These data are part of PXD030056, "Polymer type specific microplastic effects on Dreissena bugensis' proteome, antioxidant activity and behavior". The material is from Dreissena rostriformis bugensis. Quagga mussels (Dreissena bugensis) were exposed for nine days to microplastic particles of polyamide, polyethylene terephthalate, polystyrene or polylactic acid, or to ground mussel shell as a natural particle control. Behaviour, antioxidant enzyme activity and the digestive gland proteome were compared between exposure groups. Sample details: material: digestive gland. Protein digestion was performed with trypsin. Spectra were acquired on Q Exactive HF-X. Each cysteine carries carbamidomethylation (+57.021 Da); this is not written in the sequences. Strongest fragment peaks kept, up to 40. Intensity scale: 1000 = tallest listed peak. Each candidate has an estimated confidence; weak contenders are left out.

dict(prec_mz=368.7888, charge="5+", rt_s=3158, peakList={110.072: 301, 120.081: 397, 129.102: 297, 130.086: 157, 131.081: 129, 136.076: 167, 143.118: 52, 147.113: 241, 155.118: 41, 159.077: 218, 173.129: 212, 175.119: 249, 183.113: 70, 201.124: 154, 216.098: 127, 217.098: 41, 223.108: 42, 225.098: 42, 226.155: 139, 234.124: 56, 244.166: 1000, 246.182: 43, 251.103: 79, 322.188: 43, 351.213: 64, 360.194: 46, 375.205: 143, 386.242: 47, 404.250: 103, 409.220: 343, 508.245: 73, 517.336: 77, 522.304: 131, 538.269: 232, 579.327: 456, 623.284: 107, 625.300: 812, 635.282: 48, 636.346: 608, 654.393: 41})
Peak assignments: 147.113 (y1 +K) | 246.182 (y2 +V) | 404.250 (y4 +GT) | 517.336 (y5 +L) | 654.393 (y6 +H) | 538.269 (y14^3) | 375.205 (b3 +LNF) | 129.102 (y1-18) | 130.086 (y1-17) | 386.242 (y4-18) | 409.220 (int(HLGT)) | 110.072 (H immonium) | 120.081 (F immonium) | 136.076 (Y immonium)
Candidates, best first:
1. LNFSHGTHEYHLGTVK, 0.90
Mods: none
Monoisotopic mass: 1838.9064 Da
Explained intensity: 34%
Backbone bonds with an ion: 7 of 15
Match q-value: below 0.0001
Protein: Pyruvate kinase (DPMN_181123, A0A9D4I507)
Neutral mass: 1838.908 Da
Residues the ladder does not order: L1-N2, S4-Y10, G13-T14